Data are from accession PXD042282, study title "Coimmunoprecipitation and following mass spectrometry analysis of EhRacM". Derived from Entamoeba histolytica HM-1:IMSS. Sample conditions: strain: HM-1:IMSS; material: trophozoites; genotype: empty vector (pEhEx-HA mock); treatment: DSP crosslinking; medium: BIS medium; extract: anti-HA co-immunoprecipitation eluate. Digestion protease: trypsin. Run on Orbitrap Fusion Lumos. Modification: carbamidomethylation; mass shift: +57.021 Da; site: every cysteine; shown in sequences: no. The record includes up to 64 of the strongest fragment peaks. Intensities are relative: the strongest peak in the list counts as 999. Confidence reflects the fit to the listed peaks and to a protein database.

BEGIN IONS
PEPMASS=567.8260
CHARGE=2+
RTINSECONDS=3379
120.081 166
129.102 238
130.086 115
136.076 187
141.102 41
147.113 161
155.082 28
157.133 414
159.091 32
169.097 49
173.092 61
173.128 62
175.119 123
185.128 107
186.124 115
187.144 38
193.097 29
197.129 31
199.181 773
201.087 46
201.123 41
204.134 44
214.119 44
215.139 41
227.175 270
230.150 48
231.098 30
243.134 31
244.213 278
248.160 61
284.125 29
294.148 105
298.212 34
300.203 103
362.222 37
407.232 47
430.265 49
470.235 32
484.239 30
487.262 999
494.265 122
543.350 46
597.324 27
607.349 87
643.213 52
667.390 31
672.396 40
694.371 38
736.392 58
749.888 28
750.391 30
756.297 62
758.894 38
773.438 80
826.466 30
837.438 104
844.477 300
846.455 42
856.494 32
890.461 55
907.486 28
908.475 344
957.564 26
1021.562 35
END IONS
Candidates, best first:
1) LIATEISLM(+15.99)K [99%]
Mods: oxidation on M9 | Mass error: +0.7 ppm | Protein match: p21-activated kinase (EHI_148280, A0A8U0WPI5) | Residues: 232-241 | Taxon: Entamoeba histolytica | Order not shown by the fragments: none
Fragment annotation:
mz,ion
147.113,y1
294.148,y2
407.232,y3
494.265,y4
607.349,y5
736.392,y6
837.438,y7
908.475,y8
1021.562,y9
227.175,b2
298.212,b3
129.102,y1-H2O
130.086,y1-NH3
230.150,y2-CH4SO
430.265,y4-CH4SO
543.350,y5-CH4SO
672.396,y6-CH4SO
773.438,y7-CH4SO
844.477,y8-CH4SO
890.461,y8-H2O
957.564,y9-CH4SO
199.181,a2